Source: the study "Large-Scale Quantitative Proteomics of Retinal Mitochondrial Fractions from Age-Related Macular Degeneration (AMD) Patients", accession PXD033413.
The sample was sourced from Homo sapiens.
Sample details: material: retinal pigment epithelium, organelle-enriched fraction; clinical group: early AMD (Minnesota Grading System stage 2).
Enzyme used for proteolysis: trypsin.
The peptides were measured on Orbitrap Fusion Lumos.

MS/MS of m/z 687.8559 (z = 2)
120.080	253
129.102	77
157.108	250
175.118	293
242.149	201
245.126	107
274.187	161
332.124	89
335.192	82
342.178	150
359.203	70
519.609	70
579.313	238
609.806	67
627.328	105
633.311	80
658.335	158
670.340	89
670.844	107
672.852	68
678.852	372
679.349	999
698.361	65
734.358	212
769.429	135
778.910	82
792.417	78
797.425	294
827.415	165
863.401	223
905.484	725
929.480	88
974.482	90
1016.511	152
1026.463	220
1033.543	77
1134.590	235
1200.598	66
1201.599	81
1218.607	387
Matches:
1. RPFFPFHSPSR: very strong, 99%
PTMs: none
Elemental formula: C66H91N19O14
Monoisotopic mass: 1373.6993 Da
Precursor error: -1.5 ppm
Bonds covered: 7 of 10
Protein's organism: Homo sapiens
Precursor neutral mass: 1373.697 Da
Order not shown by the fragments: P2-F3, P5-F6, P9-S10
Interpreted peaks: 120.080 is immonium F | 157.108 is y1-H2O | 175.118 is y1 | 245.126 is y2-NH3 | 342.178 is y3-NH3 | 359.203 is y3 | 609.806 is y10++ | 678.852 is parent-H2O++ | 679.349 is parent-NH3++ | 792.417 is b6 | 827.415 is y7 | 929.480 is b7 | 974.482 is y8 | 1016.511 is b8 | 1200.598 is b10 | 1201.599 is b10 iso1 | 1218.607 is y10